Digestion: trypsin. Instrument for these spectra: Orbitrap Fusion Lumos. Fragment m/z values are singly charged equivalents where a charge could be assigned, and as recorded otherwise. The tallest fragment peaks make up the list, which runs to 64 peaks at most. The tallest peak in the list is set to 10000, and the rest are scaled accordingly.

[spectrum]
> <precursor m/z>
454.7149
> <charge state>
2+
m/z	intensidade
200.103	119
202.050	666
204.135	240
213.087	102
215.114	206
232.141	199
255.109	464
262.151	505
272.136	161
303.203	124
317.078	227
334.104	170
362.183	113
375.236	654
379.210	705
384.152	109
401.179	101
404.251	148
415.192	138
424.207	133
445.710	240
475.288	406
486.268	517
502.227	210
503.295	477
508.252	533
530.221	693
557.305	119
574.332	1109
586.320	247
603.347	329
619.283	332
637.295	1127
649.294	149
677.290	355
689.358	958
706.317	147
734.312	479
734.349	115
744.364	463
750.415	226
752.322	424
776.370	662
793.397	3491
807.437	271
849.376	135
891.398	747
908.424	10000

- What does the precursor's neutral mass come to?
  907.415 Da. Working: subtract the proton mass 1.00728 from the m/z, then multiply by 2.

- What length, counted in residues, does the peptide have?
  7 residues long.

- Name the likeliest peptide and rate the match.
  DREEFGR
Match probability: 0.99
Lower-ranked matches: nothing close

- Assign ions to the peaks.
  prec at 908.424 | y6 at 793.397 | y5 at 637.295 | y3 at 379.210 | b4 at 530.221 | y6-NH3 at 776.370 | y4 at 508.252 | b6 at 734.312 | b2-NH3 at 255.109 | b5 at 677.290 | y5-H2O at 619.283 | prec-H2O++ at 445.710 | a4 at 502.227 | y2-NH3 at 215.114 | y2 at 232.141 | b2 at 272.136 | a5 at 649.294 | a6 at 706.317 | internal-REE at 415.192 | y3-NH3 at 362.183 | b3-NH3 at 384.152 | b3 at 401.179

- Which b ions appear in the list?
  b2, b3, b4, b5 and b6.

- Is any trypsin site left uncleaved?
  1 skipped, after R2.

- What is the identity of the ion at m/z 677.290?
  That's b5 at m/z 677.290, in other words the first 5 residues (DREEF), charge 1+.